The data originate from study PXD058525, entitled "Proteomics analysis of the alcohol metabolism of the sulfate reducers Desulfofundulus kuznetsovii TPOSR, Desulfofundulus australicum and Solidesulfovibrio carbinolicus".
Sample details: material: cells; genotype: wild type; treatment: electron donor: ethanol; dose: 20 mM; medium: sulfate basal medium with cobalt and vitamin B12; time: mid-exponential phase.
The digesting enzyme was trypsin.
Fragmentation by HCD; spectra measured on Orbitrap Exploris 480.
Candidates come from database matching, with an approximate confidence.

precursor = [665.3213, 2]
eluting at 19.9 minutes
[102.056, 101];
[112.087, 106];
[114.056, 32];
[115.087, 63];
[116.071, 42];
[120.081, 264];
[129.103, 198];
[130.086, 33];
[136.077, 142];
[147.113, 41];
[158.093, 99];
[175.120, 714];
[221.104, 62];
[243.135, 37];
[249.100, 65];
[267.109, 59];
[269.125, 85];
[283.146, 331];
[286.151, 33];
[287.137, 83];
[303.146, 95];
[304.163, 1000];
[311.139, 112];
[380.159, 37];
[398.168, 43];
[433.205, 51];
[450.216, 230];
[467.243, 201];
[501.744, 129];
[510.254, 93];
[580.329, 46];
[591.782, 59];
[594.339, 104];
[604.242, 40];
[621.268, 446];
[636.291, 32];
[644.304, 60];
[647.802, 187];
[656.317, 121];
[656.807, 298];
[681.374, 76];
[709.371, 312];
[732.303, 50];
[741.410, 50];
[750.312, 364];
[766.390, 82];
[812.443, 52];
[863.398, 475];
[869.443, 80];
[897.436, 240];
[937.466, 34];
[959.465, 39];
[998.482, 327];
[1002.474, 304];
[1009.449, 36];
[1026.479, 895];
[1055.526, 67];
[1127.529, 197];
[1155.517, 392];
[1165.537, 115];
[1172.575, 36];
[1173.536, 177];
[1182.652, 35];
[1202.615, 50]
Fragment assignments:
* 304.163 = y2
* 1026.479 = b8
* 175.120 = y1
* 863.398 = y7
* 621.268 = y5
* 1155.517 = b9
* 750.312 = y6
* 283.146 = a2
* 998.482 = a8
* 709.371 = b5
* 1002.474 = y8-NH3
* 656.807 = parent-NH3²⁺
* 120.081 = imm F
* 897.436 = b7
* 450.216 = b3-NH3
* 467.243 = b3
* 1127.529 = a9
* 136.077 = imm Y
* 501.744 = y8-NH3²⁺
* 656.317 = parent-H2O²⁺
* 1165.537 = y9-NH3
* 311.139 = b2
* 112.087 = imm R-NH3
* 102.056 = imm E
* 158.093 = y1-NH3
* 510.254 = y8²⁺
* 287.137 = y2-NH3
* 766.390 = b6
* 869.443 = a7
* 681.374 = a5
* 591.782 = y9²⁺
* 433.205 = y3
* 732.303 = y6-H2O
* 580.329 = b4
* 604.242 = y5-NH3
* 243.135 = internal IE
* 1009.449 = b8-NH3
* 286.151 = y2-H2O
Suggested sequence: FYRIEGMEER (high, 99%)
Modifications: none
Error: +7.3 ppm
Intensity explained: 83%
Bonds covered: 9 of 9
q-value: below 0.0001
Protein match: Transcriptional regulator (C3Y92_15755, A0A4P6HPC4)
Position in protein: 51-60
Precursor neutral mass: 1328.628 Da
Likely interfering peptide: KFNEAFPPGPAR, 2+, precursor 665.85. Ions: y6 594.339, y7 741.410, y8 812.443, y10 1055.526